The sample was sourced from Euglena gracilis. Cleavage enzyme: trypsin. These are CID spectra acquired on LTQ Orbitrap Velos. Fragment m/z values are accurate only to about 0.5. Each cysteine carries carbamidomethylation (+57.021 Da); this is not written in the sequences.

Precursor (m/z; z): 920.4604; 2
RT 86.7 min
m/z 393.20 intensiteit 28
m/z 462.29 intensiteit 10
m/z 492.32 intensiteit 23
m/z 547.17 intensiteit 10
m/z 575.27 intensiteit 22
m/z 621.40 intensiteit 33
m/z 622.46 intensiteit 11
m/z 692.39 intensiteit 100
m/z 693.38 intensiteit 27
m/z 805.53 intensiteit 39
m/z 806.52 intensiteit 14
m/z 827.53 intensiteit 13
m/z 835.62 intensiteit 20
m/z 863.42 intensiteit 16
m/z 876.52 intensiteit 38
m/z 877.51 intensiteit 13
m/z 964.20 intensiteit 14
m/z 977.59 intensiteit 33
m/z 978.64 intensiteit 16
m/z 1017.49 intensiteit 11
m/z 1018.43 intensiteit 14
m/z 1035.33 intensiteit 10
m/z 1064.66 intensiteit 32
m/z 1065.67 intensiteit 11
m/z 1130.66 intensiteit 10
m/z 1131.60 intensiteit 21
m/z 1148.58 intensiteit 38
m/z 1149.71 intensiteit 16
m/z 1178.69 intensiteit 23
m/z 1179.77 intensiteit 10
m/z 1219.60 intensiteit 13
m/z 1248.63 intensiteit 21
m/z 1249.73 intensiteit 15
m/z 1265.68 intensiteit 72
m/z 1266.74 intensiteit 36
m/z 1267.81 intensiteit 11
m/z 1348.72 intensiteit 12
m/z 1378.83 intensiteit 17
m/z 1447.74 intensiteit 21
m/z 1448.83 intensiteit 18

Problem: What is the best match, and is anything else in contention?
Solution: AVCMISNSTAIAEVFAR
Confidence: 0.99
Close rivals: none

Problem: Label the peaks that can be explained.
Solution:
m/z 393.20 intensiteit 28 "y(3)"
m/z 462.29 intensiteit 10 "b(4)"
m/z 492.32 intensiteit 23 "y(4)"
m/z 547.17 intensiteit 10 "?"
m/z 575.27 intensiteit 22 "b(5)"
m/z 621.40 intensiteit 33 "y(5)"
m/z 622.46 intensiteit 11 "y(5) isotope"
m/z 692.39 intensiteit 100 "y(6)"
m/z 693.38 intensiteit 27 "y(6) isotope"
m/z 805.53 intensiteit 39 "y(7)"
m/z 806.52 intensiteit 14 "y(7) isotope"
m/z 827.53 intensiteit 13 "?"
m/z 835.62 intensiteit 20 "y(15)++"
m/z 863.42 intensiteit 16 "b(8)"
m/z 876.52 intensiteit 38 "y(8)"
m/z 877.51 intensiteit 13 "y(8) isotope"
m/z 964.20 intensiteit 14 "?"
m/z 977.59 intensiteit 33 "y(9)"
m/z 978.64 intensiteit 16 "y(9) isotope"
m/z 1017.49 intensiteit 11 "b(10)-H2O"
m/z 1018.43 intensiteit 14 "b(10)-NH3"
m/z 1035.33 intensiteit 10 "?"
m/z 1064.66 intensiteit 32 "y(10)"
m/z 1065.67 intensiteit 11 "y(10) isotope"
m/z 1130.66 intensiteit 10 "b(11)-H2O"
m/z 1131.60 intensiteit 21 "b(11)-NH3"
m/z 1148.58 intensiteit 38 "b(11)"
m/z 1149.71 intensiteit 16 "b(11) isotope"
m/z 1178.69 intensiteit 23 "y(11)"
m/z 1179.77 intensiteit 10 "y(11) isotope"
m/z 1219.60 intensiteit 13 "b(12)"
m/z 1248.63 intensiteit 21 "y(12)-NH3"
m/z 1249.73 intensiteit 15 "y(12)-NH3 isotope"
m/z 1265.68 intensiteit 72 "y(12)"
m/z 1266.74 intensiteit 36 "y(12) isotope"
m/z 1267.81 intensiteit 11 "?"
m/z 1348.72 intensiteit 12 "b(13)"
m/z 1378.83 intensiteit 17 "y(13)"
m/z 1447.74 intensiteit 21 "b(14)"
m/z 1448.83 intensiteit 18 "b(14) isotope"

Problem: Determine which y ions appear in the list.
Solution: y3, y4, y5, y6, y7, y8, y9, y10, y11, y12, y13 and y15.